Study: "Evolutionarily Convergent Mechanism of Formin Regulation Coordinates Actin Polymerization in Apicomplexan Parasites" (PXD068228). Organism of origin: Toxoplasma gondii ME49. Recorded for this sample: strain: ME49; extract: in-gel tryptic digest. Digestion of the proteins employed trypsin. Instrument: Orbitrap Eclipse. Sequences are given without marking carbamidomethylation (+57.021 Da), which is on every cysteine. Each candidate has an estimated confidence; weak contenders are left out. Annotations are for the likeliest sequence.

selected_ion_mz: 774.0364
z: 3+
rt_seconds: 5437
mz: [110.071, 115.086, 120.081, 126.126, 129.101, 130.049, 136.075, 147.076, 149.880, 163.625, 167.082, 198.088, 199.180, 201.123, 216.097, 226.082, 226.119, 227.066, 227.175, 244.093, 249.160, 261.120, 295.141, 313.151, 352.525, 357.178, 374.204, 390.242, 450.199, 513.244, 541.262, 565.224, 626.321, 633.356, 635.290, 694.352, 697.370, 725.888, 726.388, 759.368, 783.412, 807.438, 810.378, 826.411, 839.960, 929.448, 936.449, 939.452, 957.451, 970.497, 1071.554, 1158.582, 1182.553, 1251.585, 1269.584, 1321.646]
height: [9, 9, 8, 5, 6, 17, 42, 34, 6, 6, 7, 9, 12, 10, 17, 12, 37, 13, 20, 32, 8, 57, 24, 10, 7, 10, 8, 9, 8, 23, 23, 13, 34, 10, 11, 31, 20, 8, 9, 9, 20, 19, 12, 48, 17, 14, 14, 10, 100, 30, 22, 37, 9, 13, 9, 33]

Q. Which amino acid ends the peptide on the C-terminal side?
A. Q = glutamine.

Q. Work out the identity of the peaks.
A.
m/z 110.071: imm. H
m/z 120.081: imm. F
m/z 130.049: y1-NH3
m/z 136.075: imm. Y
m/z 147.076: y1
m/z 198.088: QS-H2O internal
m/z 201.123: SI internal
m/z 216.097: QS internal
m/z 226.119: PQ internal
m/z 244.093: y2-NH3
m/z 261.120: y2
m/z 295.141: PQS-H2O internal
m/z 313.151: PQS internal
m/z 357.178: y3-NH3
m/z 374.204: y3
m/z 450.199: ASQY internal
m/z 513.244: b4
m/z 541.262: PQSID internal
m/z 626.321: b5
m/z 635.290: b11 2+
m/z 697.370: b6
m/z 826.411: b7
m/z 929.448: a8
m/z 939.452: b8-H2O
m/z 957.451: b8
m/z 1182.553: b10
m/z 1251.585: b11-H2O
m/z 1269.584: b11

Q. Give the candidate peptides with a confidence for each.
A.
* FEVHIAEMPQSIDASQYINQ (almost certain)
Likely also present: LLYSTYLGEFSVR/2 at m/z 774.41, with b2 227.175, y6 694.352, y7 807.438, y8 970.497, y10 1158.582, y11 1321.646